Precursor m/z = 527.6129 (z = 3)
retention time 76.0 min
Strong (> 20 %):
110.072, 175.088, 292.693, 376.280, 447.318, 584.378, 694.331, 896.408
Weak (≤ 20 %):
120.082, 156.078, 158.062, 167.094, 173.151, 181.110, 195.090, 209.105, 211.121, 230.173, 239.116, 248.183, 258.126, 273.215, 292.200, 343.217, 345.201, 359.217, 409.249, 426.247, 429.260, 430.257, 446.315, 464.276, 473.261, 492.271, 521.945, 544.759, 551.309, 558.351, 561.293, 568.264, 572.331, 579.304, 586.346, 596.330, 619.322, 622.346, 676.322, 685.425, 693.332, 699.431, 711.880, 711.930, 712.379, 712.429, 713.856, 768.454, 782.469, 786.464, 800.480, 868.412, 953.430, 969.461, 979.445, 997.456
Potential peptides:
- (tmt)-DFSDW(ox)THAK(tmt), 90%
Elemental formula: C66[13C]8H107N15[15N]2O21; Precursor error: +8.4 ppm; Cleavages seen: 8 of 8; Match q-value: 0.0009; Protein: nitrite reductase (cytochrome; ammonia-forming) (Dhaf_4234, B8FUH1)
Annotated peaks:
immonium H: 110.072
immonium F: 120.082
internal HA-CO: 181.110
internal HA: 209.105
internal TH-CO: 211.121
whole tag: 230.173
internal TH: 239.116
y(3)++: 292.693
y(4)++: 343.217
b(1)+: 345.201
y(1)+: 376.280
y(2)+: 447.318
a(2)+: 464.276
b(2)+: 492.271
a(3)+: 551.309
b(3)-H2O+: 561.293
b(3)+: 579.304
y(3)+: 584.378
b(4)-H2O+: 676.322
y(4)+: 685.425
b(4)+: 694.331
a(5)+: 868.412
b(5)+: 896.408
a(6)+: 969.461
b(6)-H2O+: 979.445
b(6)+: 997.456

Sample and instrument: The sample is from Desulfitobacterium hafniense DCB-2. Conditions of this sample: strain: DCB-2; material: cells; extract: OFF-Gel peptide fraction; fraction: 05. Digestion enzyme: trypsin. The spectra come from Orbitrap Fusion Lumos, and fragmentation was by HCD.